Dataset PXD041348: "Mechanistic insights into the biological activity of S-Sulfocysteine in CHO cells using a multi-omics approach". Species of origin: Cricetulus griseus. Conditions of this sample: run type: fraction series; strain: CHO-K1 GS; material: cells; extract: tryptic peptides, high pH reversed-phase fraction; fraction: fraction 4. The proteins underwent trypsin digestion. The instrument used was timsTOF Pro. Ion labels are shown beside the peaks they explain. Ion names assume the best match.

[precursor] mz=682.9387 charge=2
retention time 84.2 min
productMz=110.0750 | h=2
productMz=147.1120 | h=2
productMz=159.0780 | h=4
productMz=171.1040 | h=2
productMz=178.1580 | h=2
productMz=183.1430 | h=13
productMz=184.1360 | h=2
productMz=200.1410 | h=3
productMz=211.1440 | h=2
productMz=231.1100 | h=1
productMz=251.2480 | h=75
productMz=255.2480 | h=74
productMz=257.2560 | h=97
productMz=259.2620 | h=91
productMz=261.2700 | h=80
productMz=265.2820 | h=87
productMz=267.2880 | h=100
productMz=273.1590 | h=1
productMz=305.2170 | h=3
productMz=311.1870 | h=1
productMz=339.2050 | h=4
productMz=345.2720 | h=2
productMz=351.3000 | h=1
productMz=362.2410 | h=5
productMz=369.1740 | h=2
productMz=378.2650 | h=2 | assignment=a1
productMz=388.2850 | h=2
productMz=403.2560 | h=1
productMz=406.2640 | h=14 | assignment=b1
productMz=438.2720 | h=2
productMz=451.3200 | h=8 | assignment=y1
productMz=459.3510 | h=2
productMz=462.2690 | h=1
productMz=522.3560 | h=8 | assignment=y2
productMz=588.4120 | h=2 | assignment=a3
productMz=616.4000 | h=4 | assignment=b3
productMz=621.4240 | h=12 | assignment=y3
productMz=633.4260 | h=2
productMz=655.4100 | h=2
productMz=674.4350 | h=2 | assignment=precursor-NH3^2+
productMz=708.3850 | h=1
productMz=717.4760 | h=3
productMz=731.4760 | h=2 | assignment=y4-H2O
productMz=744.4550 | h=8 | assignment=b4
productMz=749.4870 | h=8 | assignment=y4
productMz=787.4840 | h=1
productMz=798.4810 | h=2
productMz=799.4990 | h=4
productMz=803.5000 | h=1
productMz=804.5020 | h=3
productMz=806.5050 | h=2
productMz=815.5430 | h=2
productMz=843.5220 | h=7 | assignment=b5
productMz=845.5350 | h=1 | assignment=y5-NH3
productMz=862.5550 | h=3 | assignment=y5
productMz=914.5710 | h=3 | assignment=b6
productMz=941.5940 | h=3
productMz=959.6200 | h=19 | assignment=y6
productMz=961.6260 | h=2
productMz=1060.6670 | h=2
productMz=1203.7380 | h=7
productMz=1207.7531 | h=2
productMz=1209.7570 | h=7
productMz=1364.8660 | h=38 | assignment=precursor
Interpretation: [TMTpro]-TPLQVAK[TMTpro]
Estimated probability: 0.90
Modified residues: a TMTpro tag on the N-terminus and a TMTpro tag on K7
Calculated monoisotopic mass: 1363.8684 Da
Matched intensity: 16%
Neutral mass: 1363.863 Da
Stretches of unproven order: none